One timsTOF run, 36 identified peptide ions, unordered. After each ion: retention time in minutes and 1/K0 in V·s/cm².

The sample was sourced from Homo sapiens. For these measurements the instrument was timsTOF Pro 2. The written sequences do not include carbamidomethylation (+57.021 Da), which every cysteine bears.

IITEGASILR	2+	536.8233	58.1	0.902
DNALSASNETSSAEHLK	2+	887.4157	41.8	1.181
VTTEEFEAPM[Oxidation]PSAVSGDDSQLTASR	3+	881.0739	66.2	0.992
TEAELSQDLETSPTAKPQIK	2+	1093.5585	56.0	1.267
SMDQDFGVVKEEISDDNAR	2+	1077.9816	65.8	1.200
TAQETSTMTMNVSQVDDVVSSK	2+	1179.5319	68.7	1.289
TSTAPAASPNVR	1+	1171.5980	32.2	1.420
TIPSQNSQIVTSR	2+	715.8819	41.0	1.005
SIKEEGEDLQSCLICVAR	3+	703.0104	68.1	0.894
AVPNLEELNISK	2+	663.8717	68.2	0.967
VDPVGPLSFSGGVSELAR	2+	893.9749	83.6	1.105
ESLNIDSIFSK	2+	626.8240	78.7	0.941
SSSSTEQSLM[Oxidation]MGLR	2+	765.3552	57.7	1.027
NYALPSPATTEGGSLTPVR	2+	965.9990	68.5	1.154
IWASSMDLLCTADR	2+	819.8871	79.8	1.076
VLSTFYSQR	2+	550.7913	49.4	0.899
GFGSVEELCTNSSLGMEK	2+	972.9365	69.5	1.166
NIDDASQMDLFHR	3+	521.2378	61.5	0.843
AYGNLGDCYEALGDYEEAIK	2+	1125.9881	80.3	1.282
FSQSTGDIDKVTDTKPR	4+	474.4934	40.4	0.829
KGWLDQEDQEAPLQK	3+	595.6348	55.7	0.939
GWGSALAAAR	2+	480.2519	52.5	0.843
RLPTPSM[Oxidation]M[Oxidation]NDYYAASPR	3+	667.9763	47.6	0.938
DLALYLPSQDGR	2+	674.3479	72.6	0.970
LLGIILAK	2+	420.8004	72.6	0.812
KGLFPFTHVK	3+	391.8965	50.1	0.758
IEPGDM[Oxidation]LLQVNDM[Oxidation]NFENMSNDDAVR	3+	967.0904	80.6	1.036
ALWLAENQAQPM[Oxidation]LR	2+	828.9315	69.3	1.090
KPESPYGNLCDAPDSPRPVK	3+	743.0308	45.7	0.998
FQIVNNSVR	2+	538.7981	48.6	0.908
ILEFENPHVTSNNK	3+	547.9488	51.1	0.896
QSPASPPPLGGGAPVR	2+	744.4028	51.3	1.035
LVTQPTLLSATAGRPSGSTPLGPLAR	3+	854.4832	76.0	1.006
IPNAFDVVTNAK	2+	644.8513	67.8	0.973
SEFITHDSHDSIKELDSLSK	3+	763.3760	56.9	0.989
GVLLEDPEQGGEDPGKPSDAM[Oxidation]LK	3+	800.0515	58.4	0.984